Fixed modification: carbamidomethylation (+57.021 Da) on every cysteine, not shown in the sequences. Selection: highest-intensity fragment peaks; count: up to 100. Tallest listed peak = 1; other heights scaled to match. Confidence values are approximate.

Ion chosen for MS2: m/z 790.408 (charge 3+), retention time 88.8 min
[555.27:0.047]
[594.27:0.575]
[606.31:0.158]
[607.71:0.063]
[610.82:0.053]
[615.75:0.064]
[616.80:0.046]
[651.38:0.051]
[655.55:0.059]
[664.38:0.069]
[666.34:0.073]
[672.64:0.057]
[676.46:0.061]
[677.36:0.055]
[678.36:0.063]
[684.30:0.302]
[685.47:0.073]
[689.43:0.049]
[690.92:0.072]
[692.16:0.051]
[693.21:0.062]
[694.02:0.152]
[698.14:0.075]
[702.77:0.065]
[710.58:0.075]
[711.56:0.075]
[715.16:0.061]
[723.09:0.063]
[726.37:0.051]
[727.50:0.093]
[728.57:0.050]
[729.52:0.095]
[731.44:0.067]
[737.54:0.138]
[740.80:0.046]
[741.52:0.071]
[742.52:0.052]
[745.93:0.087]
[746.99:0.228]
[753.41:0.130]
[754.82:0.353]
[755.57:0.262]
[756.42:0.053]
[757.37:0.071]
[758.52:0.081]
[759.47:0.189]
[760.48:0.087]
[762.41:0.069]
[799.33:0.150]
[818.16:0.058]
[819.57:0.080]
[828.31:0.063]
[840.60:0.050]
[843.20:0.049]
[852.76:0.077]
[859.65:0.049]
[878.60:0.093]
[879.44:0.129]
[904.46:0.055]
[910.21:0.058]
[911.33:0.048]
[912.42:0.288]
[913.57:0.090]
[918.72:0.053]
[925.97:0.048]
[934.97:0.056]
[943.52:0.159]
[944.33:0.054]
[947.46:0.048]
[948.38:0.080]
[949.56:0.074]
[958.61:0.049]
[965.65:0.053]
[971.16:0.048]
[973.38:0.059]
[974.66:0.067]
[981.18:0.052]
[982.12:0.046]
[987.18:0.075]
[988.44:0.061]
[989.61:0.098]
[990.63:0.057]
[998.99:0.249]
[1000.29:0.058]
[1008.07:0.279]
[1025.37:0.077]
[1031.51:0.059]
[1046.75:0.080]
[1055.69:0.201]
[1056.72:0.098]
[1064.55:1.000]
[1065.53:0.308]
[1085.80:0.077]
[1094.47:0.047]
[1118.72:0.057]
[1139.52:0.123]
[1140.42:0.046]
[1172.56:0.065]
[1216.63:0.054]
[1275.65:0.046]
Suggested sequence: LQLEETDHQK[Label:13C(6)15N(2)]NLLDEELQR[Label:13C(6)15N(4)] - 99%
Formula: C87[13C]12H163N23[15N]6O37 | Bond coverage: 10 of 18 | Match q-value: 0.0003 | Protein's organism: Homo sapiens
Ions assigned: 555.27 [y4]; 684.30 [y5]; 685.47 [y5 isotope]; 729.52 [b12++]; 799.33 [y6]; 819.57 [y13-H2O++]; 879.44 [y14++]; 912.42 [y7]; 913.57 [y7 isotope]; 943.52 [y15++]; 948.38 [b8-H2O]; 998.99 [y16-H2O++]; 1008.07 [y16++]; 1055.69 [y17-H2O++]; 1064.55 [y17++]; 1094.47 [b9]; 1139.52 [y9]; 1140.42 [y9 isotope]; 1275.65 [y10]

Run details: Sample organism: Homo sapiens. The sample: strain: RPE-1; material: cell lysate; extract: GFP nanotrap immunoprecipitation; silac channels: GFP (light), GFP-SNX3 (medium), GFP-SNX12 (heavy). The sample was digested using trypsin. Acquisition details: instrument LTQ Orbitrap Velos, fragmentation CID. Fragment masses are of low resolution, good to about 0.5 m/z.